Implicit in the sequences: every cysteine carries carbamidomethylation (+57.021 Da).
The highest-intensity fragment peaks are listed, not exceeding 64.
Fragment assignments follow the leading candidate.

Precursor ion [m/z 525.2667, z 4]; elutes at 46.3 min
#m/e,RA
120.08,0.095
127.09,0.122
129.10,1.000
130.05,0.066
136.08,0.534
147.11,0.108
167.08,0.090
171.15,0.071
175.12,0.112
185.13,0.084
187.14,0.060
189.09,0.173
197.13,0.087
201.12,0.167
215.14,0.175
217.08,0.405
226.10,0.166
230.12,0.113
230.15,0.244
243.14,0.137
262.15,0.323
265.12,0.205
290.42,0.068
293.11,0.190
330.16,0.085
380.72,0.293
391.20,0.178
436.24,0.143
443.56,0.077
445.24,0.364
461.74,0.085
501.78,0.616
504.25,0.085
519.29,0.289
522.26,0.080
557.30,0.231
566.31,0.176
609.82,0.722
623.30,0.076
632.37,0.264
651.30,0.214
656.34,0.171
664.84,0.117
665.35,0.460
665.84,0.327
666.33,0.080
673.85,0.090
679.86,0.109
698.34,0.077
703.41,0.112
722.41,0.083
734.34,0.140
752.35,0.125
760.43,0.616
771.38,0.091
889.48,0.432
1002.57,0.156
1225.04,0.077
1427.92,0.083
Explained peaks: 136.08 imm. Y; 175.12 y1; 185.13 int(AL); 189.09 int(SE-CO); 215.14 int(EL-CO); 217.08 int(SE); 230.12 int(TQ); 230.15 b2; 243.14 int(EL); 262.15 y2; 265.12 int(YE-CO); 293.11 int(YE); 380.72 y7++; 391.20 y3; 436.24 y8-H2O++; 445.24 y8++; 501.78 y9++; 504.25 b4-H2O; 519.29 y4; 522.26 b4; 557.30 y10-H2O++; 566.31 y10++; 609.82 y11++; 623.30 a5; 632.37 y5; 651.30 b5; 664.84 y12-H2O++; 665.35 y12-NH3++; 666.33 y17+++; 673.85 y12++; 703.41 y6; 734.34 b6-H2O; 752.35 b6; 760.43 y7; 889.48 y8; 1002.57 y9
Top candidate: TKYEETQSELEGALKESR
Reliability: near certain, 99%
PTMs: none; Molecular formula: C88H144N24O35; Monoisotopic mass: 2097.0226 Da; Share of listed intensity explained: 72%; Species: Pogona vitticeps; Residues whose order the peaks leave open: Y3-E4

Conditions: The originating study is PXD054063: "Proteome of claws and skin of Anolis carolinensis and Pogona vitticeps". Species in the dataset: Anolis carolinensis and Pogona vitticeps. Sample details: material: back skin. The enzyme used for digestion was trypsin. MS instrument: Orbitrap Exploris 480 | fragmentation: HCD.